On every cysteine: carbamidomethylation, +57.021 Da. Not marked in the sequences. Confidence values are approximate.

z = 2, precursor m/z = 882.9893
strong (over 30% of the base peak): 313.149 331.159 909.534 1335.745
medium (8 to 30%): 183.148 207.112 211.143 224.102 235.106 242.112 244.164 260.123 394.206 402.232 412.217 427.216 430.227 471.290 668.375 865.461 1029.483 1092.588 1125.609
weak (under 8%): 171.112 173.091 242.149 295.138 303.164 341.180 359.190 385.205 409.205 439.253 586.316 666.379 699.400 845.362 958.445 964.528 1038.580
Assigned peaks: 244.164: y(2)+, 471.290: y(4)+, 586.316: y(5)+, 699.400: y(6)+, 909.534: y(8)+, 1038.580: y(9)+, 1125.609: y(10)+, 1335.745: y(12)+, 668.375: y(12)++, 260.123: b(3)+, 331.159: b(4)+, 430.227: b(5)+, 242.112: b(3)-H2O+, 313.149: b(4)-H2O+, 412.217: b(5)-H2O+, 303.164: a(4)+, 402.232: a(5)+, 171.112: int(AV), 173.091: int(TA), 183.148: int(PL-CO), 211.143: int(PL), 359.190: int(STAV), 427.216: int(PLSE), 439.253: int(PILD), 666.379: int(PILDVQ)
Likeliest peptide: ASTAVPLSEPILDVQPK [0.99]
Calculated mass: 1763.9669 Da
Cleavages seen: 10 of 16
Termini: one end was not made by the enzyme
Order not fixed by the main ion series: A1-T3, P6-L7, P10-I11, V14-Q15, P16-K17

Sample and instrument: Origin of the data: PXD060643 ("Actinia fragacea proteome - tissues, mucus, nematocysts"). Sample species: Actinia fragacea. Recorded for this sample: extract: SDT buffer protein extract, trypsin digest. Proteins were subjected to digestion with trypsin. MS/MS acquired on Q Exactive HF.